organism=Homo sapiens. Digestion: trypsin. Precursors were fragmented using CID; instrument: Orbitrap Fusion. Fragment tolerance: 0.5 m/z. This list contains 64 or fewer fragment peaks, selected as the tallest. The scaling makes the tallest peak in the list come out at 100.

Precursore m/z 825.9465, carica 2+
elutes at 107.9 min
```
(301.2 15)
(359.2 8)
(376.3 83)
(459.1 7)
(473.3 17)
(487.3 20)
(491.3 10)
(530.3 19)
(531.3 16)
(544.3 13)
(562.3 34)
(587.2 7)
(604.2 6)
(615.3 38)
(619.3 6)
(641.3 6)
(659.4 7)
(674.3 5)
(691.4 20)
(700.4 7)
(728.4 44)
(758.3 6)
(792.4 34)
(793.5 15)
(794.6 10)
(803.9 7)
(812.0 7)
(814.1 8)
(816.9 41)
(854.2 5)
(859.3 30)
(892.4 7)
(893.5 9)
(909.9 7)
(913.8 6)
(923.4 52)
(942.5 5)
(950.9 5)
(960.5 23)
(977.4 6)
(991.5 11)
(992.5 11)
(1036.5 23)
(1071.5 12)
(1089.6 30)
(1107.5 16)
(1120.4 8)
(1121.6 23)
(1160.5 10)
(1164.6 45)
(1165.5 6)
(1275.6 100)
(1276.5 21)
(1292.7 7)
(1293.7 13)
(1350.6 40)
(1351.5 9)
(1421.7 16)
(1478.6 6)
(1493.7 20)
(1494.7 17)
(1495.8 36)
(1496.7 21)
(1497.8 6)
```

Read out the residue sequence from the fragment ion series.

From precursor m/z 825.9465 and charge 2+, the neutral mass comes to 1649.878 Da.

From the C-terminus, the y series, with water plus one proton (19.018) as its origin:
y1 376.3: +357.3 = K(+229.16)
y2 491.3: +115.0 = D
y3 562.3: +71.0 = A
y4 691.4: +129.1 = E
y5 792.4: +101.0 = T
y6 923.4: +131.0 = M
y7 1036.5: +113.1 = L/I
y8 1107.5: +71.0 = A
y9 1164.6: +57.1 = G
y10 1350.6: +186.0 = W
Gap between the last y ion and the whole peptide (MH+): 300.3 = A with the terminal +229.16

We read the b series from the N-terminus, starting from a proton (1.007):
b1 301.2: +300.2 = A with the terminal +229.16
b2 487.3: +186.1 = W
b3 544.3: +57.0 = G
b4 615.3: +71.0 = A
b5 728.4: +113.1 = L/I
b6 859.3: +130.9 = M
b7 960.5: +101.2 = T
b8 1089.6: +129.1 = E
b9 1160.5: +70.9 = A
b10 1275.6: +115.1 = D
MH+ - H2O - last b ion: 357.3 = K(+229.16)

Result: (+229.16)-AWGAIMTEADK(+229.16), 1649.885 Da (calculated). Telling L from I takes more than these masses.

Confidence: firm
Peak labels: 301.2 -> b(1), 359.2 -> y(1)-NH3, 376.3 -> y(1), 459.1 -> a(2), 473.3 -> y(2)-H2O, 487.3 -> b(2), 491.3 -> y(2), 544.3 -> b(3), 562.3 -> y(3), 587.2 -> a(4), 615.3 -> b(4), 674.3 -> y(4)-NH3, 691.4 -> y(4), 700.4 -> a(5), 728.4 -> b(5), 792.4 -> y(5), 793.5 -> y(5) 13C, 816.9 -> p-H2O++, 859.3 -> b(6), 923.4 -> y(6), 942.5 -> b(7)-H2O, 960.5 -> b(7), 1036.5 -> y(7), 1071.5 -> b(8)-H2O, 1089.6 -> b(8), 1107.5 -> y(8), 1160.5 -> b(9), 1164.6 -> y(9), 1165.5 -> y(9) 13C, 1275.6 -> b(10), 1276.5 -> b(10) 13C, 1350.6 -> y(10), 1351.5 -> y(10) 13C